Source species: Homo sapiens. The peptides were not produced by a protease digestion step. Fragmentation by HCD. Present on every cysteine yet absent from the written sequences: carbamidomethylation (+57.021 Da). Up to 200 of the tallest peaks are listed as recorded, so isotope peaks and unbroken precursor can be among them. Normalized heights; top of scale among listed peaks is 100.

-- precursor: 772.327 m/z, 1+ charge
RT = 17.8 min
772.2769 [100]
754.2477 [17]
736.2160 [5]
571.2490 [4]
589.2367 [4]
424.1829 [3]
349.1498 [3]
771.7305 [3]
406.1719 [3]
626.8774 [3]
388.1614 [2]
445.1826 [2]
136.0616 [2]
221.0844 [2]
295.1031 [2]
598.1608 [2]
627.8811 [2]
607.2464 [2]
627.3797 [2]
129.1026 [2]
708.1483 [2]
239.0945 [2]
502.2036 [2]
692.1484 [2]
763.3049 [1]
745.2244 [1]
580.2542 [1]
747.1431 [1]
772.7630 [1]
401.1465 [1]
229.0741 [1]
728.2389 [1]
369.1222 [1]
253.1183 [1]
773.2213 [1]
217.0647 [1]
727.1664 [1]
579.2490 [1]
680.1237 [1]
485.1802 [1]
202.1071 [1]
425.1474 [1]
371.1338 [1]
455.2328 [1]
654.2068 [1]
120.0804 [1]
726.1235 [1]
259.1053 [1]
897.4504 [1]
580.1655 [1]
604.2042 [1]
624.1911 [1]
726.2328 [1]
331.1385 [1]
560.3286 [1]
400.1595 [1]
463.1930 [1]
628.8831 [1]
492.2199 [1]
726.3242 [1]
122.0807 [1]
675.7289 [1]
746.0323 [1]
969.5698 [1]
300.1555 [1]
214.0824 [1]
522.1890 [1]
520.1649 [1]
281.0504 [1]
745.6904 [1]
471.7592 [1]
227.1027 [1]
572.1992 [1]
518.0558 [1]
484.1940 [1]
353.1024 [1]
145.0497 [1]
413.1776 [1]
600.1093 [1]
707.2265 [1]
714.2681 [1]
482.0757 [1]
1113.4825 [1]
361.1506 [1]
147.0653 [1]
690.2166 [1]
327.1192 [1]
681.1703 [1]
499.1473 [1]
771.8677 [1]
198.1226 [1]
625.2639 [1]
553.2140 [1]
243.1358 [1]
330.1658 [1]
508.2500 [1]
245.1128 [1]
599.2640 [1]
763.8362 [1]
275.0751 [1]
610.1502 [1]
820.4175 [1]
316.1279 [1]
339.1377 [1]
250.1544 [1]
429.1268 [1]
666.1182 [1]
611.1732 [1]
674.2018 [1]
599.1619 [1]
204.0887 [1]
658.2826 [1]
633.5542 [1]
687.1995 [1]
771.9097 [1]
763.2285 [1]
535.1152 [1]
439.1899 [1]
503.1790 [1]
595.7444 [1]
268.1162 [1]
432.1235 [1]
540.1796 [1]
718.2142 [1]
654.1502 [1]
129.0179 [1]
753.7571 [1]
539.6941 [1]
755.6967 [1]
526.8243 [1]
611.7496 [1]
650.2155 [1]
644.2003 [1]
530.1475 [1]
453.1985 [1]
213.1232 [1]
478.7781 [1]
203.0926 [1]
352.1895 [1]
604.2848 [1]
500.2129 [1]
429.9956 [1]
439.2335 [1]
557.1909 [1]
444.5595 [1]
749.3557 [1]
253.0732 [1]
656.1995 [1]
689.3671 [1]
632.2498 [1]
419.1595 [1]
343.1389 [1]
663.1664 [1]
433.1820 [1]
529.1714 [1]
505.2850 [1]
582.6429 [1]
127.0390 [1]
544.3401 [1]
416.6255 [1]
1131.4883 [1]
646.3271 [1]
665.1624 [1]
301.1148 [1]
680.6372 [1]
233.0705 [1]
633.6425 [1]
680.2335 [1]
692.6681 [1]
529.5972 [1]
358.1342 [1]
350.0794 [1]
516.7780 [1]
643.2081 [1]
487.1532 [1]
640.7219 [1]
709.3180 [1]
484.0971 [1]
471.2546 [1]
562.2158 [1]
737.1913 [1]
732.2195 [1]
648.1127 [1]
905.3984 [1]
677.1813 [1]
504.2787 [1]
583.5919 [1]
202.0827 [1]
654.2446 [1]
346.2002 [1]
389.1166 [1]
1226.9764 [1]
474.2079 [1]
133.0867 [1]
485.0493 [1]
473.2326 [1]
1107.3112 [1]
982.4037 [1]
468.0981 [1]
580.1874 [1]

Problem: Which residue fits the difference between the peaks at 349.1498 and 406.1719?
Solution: The gap comes to 57.0221. The residue that fits is glycine (G), residue mass 57.0215.

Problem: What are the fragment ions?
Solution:
| m/z | ion |
|---|---|
| 120.0804 | immonium F |
| 202.0827 | b(3) |
| 253.1183 | y(2) |
| 259.1053 | GGGS internal |
| 331.1385 | b(4)-H2O |
| 349.1498 | b(4) |
| 388.1614 | b(5)-H2O |
| 406.1719 | b(5) |
| 424.1829 | y(5) |
| 445.1826 | b(6)-H2O |
| 463.1930 | b(6) |
| 502.2036 | b(7)-H2O |
| 571.2490 | y(6) |
| 579.2490 | a(8) |
| 589.2367 | b(8)-H2O |
| 607.2464 | b(8) |
| 658.2826 | y(7) |

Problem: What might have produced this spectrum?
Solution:
1. GGSFGGGSF (very high, 99%)

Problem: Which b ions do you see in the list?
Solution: b3, b4, b5, b6 and b8.

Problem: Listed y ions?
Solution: y2, y5, y6 and y7.

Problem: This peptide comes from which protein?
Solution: Keratin, type I cytoskeletal 10 (KRT10, P13645), residues 104 to 112.

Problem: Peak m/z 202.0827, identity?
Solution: m/z 202.0827 is assigned as b(3), that is, the first 3 residues (GGS), charge 1+.